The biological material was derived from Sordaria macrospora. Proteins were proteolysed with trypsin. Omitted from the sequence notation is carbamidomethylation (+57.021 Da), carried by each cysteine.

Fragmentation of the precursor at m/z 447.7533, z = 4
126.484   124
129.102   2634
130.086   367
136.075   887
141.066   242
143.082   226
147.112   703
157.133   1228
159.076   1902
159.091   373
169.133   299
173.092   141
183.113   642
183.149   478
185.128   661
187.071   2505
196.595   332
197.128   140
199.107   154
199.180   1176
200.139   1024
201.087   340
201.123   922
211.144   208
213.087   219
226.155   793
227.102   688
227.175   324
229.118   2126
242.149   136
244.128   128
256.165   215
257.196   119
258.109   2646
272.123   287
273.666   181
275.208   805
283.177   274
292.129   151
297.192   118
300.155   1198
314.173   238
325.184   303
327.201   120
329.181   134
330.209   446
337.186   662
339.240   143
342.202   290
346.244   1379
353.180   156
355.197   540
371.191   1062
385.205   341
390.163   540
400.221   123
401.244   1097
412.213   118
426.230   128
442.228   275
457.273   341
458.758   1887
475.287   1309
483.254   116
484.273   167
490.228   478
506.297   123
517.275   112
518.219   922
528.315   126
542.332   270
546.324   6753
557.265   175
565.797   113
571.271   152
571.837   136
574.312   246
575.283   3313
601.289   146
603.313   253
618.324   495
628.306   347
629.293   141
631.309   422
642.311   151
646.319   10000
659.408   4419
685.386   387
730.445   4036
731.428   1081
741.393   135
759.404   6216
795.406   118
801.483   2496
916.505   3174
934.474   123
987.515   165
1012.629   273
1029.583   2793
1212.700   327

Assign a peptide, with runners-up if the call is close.
KPEYGALLDAAIAEAKK 99%

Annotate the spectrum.
y1 at 147.11, y2 at 275.21, y3 at 346.24, y4 at 475.29, y5 at 546.32, y5++ at 273.67, y6 at 659.41, y6++ at 330.21, y7 at 730.45, y8 at 801.48, y8++ at 401.24, y9 at 916.51, y9++ at 458.76, y11++ at 571.84, b2 at 226.16, b3 at 355.20, b5 at 575.28, b6 at 646.32, b7 at 759.40, b9 at 987.52, y1-H2O at 129.10, y1-NH3 at 130.09, y2-H2O at 257.20, y4-H2O at 457.27, y5-H2O at 528.32, y10-H2O++ at 506.30, b3-H2O at 337.19, b6-H2O at 628.31, b6-NH3 at 629.29, b7-H2O at 741.39, a3 at 327.20, a6 at 618.32, internal-AA at 143.08, internal-AL-CO at 157.13, internal-DA-CO at 159.08, internal-AE-CO at 173.09, internal-AL at 185.13, internal-DA at 187.07, internal-PE-CO at 199.11, internal-LL-CO at 199.18, internal-AK at 200.14, internal-AE at 201.09, internal-LD-CO at 201.12, internal-PE at 227.10, internal-LL at 227.18, internal-LD at 229.12, internal-GAL at 242.15, internal-AAI at 256.17, internal-DAA at 258.11, internal-AEA at 272.12, internal-YGA at 292.13, internal-LDA at 300.16, internal-IAE at 314.17, internal-EAK at 329.18, internal-LLD at 342.20, internal-LDAA at 371.19, internal-AIAE at 385.21, internal-PEY at 390.16, internal-AEAK at 400.22, internal-PEYGAL at 631.31, Y immonium at 136.08

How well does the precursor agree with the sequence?
Expected m/z 447.7530; deviation +0.7 ppm.

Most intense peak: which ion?
Ion b6 is the peak at m/z 646.319: the first 6 residues (KPEYGA), charge 1+.

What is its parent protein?
Transaldolase (SMACR_05032, A0A8S9A325), residues 46 to 62.

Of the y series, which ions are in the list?
y1, y2, y3, y4, y5, y6, y7, y8, y9 and y11.